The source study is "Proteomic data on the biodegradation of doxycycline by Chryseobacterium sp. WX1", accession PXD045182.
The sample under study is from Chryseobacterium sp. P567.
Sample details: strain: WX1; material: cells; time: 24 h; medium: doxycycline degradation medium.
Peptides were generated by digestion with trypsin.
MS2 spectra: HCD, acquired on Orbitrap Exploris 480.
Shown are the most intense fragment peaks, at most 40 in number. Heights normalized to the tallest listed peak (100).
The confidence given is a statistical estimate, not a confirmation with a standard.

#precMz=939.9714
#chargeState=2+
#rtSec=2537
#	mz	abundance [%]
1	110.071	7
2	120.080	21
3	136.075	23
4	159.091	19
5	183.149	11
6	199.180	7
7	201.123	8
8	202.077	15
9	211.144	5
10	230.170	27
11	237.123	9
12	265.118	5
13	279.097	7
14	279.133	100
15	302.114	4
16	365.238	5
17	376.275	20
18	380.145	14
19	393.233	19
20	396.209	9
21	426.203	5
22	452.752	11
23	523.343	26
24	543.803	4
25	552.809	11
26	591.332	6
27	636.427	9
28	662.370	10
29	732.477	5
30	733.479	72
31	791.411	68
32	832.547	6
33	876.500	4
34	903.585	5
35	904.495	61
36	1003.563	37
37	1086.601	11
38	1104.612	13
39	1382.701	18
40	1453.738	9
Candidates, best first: {"[TMT6plex]-YPTAELVTYDAFPY": 0.99}
Modified residues: a TMT 6/10/11-plex tag on the N-terminus
Monoisotopic mass: 1877.9290 Da
Explained intensity: 66%
Protein: 4Fe-4S dicluster domain-containing protein (EU348_18225, A0A411DRM4)
Position in protein: 204-217
Order taken from the database: P2-T3, Y9-D10, P13-Y14
Interpreted peaks: 120.080 = F immonium | 136.075 = Y immonium | 201.123 = VT internal | 230.170 = cleaved tag | 237.123 = TY-CO internal | 265.118 = TY internal | 279.097 = YD internal | 279.133 = y2 | 365.238 = a1 | 380.145 = TYD internal | 393.233 = b1 | 426.203 = y3 | 591.332 = b3 | 662.370 = b4 | 791.411 = b5 | 876.500 = a6 | 904.495 = b6 | 1003.563 = b7 | 1086.601 = b8-H2O | 1104.612 = b8 | 1382.701 = b10 | 1453.738 = b11